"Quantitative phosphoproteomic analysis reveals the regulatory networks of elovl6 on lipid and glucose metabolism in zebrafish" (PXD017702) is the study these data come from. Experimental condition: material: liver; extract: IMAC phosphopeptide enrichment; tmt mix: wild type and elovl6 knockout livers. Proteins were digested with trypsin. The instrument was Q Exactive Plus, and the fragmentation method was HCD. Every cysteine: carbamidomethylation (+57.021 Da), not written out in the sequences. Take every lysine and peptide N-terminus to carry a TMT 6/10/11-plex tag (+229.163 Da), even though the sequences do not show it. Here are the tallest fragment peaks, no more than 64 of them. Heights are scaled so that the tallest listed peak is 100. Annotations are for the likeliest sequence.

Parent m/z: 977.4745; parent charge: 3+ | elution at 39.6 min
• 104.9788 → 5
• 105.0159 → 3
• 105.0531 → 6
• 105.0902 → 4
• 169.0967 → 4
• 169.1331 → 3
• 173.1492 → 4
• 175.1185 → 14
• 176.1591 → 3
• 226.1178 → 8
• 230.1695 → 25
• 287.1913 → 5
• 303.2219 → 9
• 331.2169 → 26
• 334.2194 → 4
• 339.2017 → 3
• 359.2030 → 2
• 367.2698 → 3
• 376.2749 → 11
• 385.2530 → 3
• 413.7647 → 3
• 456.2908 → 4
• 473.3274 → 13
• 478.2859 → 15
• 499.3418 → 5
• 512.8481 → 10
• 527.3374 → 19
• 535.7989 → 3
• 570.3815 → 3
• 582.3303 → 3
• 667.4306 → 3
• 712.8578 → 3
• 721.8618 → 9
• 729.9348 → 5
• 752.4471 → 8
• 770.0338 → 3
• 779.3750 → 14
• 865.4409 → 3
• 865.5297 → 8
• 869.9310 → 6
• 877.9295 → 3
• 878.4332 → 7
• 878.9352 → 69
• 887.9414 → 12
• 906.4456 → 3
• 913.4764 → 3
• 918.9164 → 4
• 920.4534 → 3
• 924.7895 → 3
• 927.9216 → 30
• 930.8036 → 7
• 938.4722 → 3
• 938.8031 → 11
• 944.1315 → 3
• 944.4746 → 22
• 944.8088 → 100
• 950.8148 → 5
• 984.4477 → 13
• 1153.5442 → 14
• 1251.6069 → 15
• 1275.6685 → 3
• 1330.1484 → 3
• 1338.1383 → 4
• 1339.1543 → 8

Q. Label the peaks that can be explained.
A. 944.8088 precursor-H3PO4+++, 331.2169 b1, 230.1695 tag ion, 527.3374 b3, 1251.6069 y22-H3PO4++, 478.2859 y8++, 779.3750 y13++, 1153.5442 y20-H3PO4++, 175.1185 y1, 984.4477 y17-H3PO4++, 721.8618 y12++, 303.2219 a1, 226.1178 internal-PQ, 865.5297 b6, 752.4471 b5, 499.3418 a3, 169.0967 internal-AP, 456.2908 y4, 339.2017 internal-PQL, 413.7647 y7++, 712.8578 y12-H2O++, 535.7989 y9++, 1275.6685 b10-H3PO4, 385.2530 y3

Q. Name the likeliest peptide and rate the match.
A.
  TPVPQLPS(ph)EDDENEDETLRAPIR (prob. 0.99)

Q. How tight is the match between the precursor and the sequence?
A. Computed m/z 977.4709, giving +3.7 ppm error.

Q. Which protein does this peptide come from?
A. Ephexin-1 isoform X1 (ngef, E7FDB4), residues 27 to 49.